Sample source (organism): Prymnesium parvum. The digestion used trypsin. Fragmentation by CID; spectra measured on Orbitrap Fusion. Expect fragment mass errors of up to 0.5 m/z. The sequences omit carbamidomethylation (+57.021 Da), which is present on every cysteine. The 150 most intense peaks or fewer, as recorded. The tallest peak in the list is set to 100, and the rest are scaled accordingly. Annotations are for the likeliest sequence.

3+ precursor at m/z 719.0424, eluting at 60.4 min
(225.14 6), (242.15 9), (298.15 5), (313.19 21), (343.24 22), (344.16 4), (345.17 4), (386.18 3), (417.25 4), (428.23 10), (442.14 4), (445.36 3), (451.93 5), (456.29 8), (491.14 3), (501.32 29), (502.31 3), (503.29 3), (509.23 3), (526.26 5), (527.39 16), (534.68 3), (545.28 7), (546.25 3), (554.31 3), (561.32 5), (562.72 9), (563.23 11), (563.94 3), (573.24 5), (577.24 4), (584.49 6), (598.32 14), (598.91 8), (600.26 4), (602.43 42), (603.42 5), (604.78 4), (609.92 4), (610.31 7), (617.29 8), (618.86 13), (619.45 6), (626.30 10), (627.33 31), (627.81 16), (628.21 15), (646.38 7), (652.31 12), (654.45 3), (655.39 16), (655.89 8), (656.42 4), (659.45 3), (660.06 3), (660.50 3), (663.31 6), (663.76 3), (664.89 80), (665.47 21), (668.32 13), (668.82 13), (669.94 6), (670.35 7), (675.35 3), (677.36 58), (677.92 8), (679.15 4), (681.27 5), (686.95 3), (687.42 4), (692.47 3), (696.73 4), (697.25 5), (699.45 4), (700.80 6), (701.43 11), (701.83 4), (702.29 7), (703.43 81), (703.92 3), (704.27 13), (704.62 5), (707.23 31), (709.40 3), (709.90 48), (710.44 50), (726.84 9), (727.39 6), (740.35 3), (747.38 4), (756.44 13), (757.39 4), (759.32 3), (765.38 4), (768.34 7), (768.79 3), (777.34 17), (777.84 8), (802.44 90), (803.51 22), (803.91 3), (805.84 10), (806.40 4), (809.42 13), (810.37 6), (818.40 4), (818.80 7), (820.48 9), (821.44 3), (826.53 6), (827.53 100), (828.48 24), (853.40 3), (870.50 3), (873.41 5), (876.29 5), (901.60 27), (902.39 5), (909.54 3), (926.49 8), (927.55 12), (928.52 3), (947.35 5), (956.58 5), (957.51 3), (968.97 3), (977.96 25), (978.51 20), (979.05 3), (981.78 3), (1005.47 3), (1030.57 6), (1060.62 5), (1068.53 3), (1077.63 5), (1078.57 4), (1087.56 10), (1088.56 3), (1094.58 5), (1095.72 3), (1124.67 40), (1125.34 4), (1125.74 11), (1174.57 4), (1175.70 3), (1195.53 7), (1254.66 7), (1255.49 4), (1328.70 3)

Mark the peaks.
{"501.32": "y5", "602.43": "y6", "703.43": "y7", "802.44": "y8", "901.60": "y9", "1030.57": "y10", "1087.56": "y11", "1328.70": "y14", "664.89": "y14++", "805.84": "y17++", "927.55": "y19++", "977.96": "y20++", "417.25": "b4", "545.28": "b5", "699.45": "b7", "827.53": "b8", "1068.53": "b11", "563.23": "b12++", "1254.66": "b13", "627.81": "b13++", "677.36": "b14++", "726.84": "b15++", "655.89": "y14-H2O++", "527.39": "b5-H2O", "809.42": "b8-H2O", "618.86": "b13-H2O++ or y19+++", "777.34": "y16++ or b16++", "502.31": "y5 M+1", "546.25": "b5 M+1", "603.42": "y6 M+1", "803.51": "y8 M+1", "810.37": "b8-H2O M+1", "828.48": "b8 M+1", "1088.56": "y11 M+1", "1255.49": "b13 M+1"}

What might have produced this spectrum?
SLTDKGPQPGSGEVVTTPSGLK
Match confidence: 99%
Also possible: none found

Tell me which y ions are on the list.
y5, y6, y7, y8, y9, y10, y11, y14, y17, y19 and y20.